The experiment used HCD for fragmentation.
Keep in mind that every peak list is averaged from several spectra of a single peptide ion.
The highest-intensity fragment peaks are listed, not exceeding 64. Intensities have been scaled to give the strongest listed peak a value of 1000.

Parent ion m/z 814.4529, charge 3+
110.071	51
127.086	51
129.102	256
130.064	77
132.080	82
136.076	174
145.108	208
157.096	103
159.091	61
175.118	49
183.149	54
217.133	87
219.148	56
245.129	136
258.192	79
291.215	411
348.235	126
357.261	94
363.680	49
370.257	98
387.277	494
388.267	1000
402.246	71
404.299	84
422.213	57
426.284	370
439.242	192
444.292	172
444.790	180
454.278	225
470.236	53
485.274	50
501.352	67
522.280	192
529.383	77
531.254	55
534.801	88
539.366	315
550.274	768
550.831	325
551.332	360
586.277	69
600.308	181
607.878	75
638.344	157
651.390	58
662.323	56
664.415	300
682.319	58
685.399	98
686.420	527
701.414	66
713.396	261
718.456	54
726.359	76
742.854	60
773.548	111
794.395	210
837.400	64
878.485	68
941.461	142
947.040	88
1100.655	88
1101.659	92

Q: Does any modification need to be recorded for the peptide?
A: Yes, report an iTRAQ 4-plex tag on the N-terminus, an iTRAQ 4-plex tag on K14 and an iTRAQ 4-plex tag on K17.

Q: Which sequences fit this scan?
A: [+144.1021]-YNQPFFVTSLPDDK[+144.1021]IPK[+144.1021]
ID confidence: 0.99

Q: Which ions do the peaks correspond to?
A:
  388.267 y2+
  550.274 b3+
  387.277 y4++
  291.215 y1+
  551.332 y7++ M+1
  550.831 y7++
  713.396 int PDDK[+144.1021]I
  794.395 b5+
  145.108 intact tag
  522.280 a3+
  600.308 int PDDK[+144.1021]
  444.790 y5++
  136.076 immonium Y
  941.461 b6+
  245.129 int PF
  773.548 y4+
  370.257 y2-H2O+
  1101.659 y7+ M+1
  1100.655 y7+
  217.133 int PF-CO
  501.352 y3+
  701.414 y10++
  422.213 b2+

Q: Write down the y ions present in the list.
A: y1, y2, y3, y4, y5, y7 and y10.

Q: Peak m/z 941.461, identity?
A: The peak at m/z 941.461 is b6+: the first 6 residues (YNQPFF), charge 1+.

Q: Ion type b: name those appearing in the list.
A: b2, b3, b5 and b6.